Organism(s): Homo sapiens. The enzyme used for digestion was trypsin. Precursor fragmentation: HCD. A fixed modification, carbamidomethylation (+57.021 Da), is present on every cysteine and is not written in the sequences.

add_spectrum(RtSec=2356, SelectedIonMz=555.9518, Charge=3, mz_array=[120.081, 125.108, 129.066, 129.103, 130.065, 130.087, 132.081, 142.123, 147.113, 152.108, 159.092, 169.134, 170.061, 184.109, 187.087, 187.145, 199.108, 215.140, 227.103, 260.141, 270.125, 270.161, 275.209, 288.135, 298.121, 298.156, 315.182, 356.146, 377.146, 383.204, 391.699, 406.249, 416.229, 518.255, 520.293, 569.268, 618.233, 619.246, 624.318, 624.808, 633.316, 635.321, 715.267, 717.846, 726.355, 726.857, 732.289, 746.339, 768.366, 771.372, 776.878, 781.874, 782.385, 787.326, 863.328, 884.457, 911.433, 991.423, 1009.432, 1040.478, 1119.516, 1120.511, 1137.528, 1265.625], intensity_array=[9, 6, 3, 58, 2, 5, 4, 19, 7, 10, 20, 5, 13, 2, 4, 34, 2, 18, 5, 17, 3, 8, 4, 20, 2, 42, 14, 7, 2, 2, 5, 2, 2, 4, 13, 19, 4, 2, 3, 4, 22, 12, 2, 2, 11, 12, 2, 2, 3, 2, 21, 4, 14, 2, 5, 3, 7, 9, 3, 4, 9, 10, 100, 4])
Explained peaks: y_1 +K at 147.11; y_2 +K at 275.21; y_3 +M at 406.25; y_4 +N at 520.29; y_5 +D at 635.32; y_6 +F at 782.39; y_6 2+ at 391.70; y_7 +E at 911.43; y_8 +E at 1040.48; y_9 +P at 1137.53; y_9 2+ at 569.27; y_10 +K at 1265.63; y_10 2+ at 633.32; y_11 2+ +W at 726.36; y_12 2+ +T at 776.88; y_12 3+ at 518.26; b_2 +LT at 215.14; b_7 at 884.46; y_1-H2O at 129.10; y_1-NH3 at 130.09; y_9-H2O at 1119.52; y_9-NH3 at 1120.51; y_10-NH3 2+ at 624.81; y_11-NH3 2+ at 717.85; y_12-NH3 2+ at 768.37; a_2 at 187.15; internal-PE-CO at 199.11; internal-PE at 227.10; internal-TW-CO at 260.14; internal-TW-H2O at 270.13; internal-TW at 288.14; internal-WK at 315.18; internal-PEE at 356.15; internal-FDN at 377.15; internal-TWK at 416.23; internal-PEEFDN at 732.29; imm. F at 120.08; imm. W at 159.09; y_11 2+ isotope at 726.86
Proposed peptide: LTWKPEEFDNMKK
Match probability: 99%
Modifications: none
Elemental formula: C76H116N18O22S
Theoretical neutral mass: 1664.8232 Da
Error: +6.2 ppm
Share of listed intensity explained: 76%
Backbone bonds with an ion: 12 of 12
Protein match: Neuronal acetylcholine receptor subunit beta-2 (CHRNB2, P17787)
Position in protein: 92-104
Protein's organism: Homo sapiens
Precursor neutral mass: 1664.834 Da
Order not shown by the fragments: none